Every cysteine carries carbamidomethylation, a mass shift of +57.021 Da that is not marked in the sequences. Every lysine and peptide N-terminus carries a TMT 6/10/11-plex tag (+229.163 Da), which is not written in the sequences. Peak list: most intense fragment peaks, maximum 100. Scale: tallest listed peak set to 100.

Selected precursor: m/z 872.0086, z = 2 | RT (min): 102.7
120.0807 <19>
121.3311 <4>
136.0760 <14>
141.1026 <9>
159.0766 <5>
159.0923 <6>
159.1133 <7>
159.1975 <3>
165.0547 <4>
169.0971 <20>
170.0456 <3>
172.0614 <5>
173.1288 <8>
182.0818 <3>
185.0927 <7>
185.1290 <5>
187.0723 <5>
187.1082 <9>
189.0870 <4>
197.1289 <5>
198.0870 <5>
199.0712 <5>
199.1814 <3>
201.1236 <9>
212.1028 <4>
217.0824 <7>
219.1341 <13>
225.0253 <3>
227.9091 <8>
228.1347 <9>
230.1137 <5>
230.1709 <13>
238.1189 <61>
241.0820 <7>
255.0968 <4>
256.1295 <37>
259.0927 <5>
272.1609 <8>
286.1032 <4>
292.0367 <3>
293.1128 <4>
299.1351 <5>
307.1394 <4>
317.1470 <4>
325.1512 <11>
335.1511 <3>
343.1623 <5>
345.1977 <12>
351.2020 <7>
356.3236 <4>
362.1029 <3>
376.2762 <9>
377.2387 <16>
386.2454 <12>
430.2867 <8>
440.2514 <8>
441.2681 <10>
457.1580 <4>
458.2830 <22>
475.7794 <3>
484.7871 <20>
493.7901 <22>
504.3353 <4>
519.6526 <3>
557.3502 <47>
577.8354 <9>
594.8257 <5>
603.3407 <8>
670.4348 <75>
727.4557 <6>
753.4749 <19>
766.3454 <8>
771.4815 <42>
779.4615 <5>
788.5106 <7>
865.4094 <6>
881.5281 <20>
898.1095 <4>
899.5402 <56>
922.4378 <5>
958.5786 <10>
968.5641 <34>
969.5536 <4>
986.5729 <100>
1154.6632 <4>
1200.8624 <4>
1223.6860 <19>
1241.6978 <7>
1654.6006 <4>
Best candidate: DIVLTQSPASLAVSL (almost certain, 99%)
Elemental formula: C75[13C]4H136N17[15N]O25; Theoretical neutral mass: 1742.0029 Da; Explained intensity: 67%; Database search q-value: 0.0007; Precursor neutral mass: 1742.003 Da; Peptide ends: one end was not made by the enzyme; Order not fixed by the main ion series: P8-A9, L11-V13, S14-L15
Ions assigned: 986.5729 is b7, 670.4348 is b4, 238.1189 is int. SPA-H2O, 899.5402 is b6, 557.3502 is b3, 771.4815 is b5, 256.1295 is int. SPA, 968.5641 is b7-H2O, 458.2830 is b2, 169.0971 is int. PA, 881.5281 is b6-H2O, 753.4749 is b5-H2O, 1223.6860 is b10-H2O, 219.1341 is y2, 230.1709 is tag ion, 345.1977 is b1, 958.5786 is a7, 141.1026 is int. PA-CO, 201.1236 is y2-H2O, 187.1082 is int. VS, 272.1609 is int. ASL, 440.2514 is int. PASLA, 430.2867 is a2, 1241.6978 is b10, 185.0927 is int. SP, 159.1133 is int. VS-CO, 159.0766 is int. AS, 299.1351 is int. TQS-H2O, 343.1623 is int. SPAS, 185.1290 is int. LA, 230.1137 is int. TQ, 212.1028 is int. TQ-H2O, 969.5536 is b7-NH3, 1154.6632 is b9, 317.1470 is int. TQS

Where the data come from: The sample originates from Homo sapiens. The sample: strain: HEK293; material: cell lysate; treatment: anti-myc co-immunoprecipitation (PMP22 bait); extract: anti-myc immunoprecipitate; method: TMT 6-plex, MudPIT LC-MS/MS. Digestion protease: trypsin. Acquired with HCD fragmentation.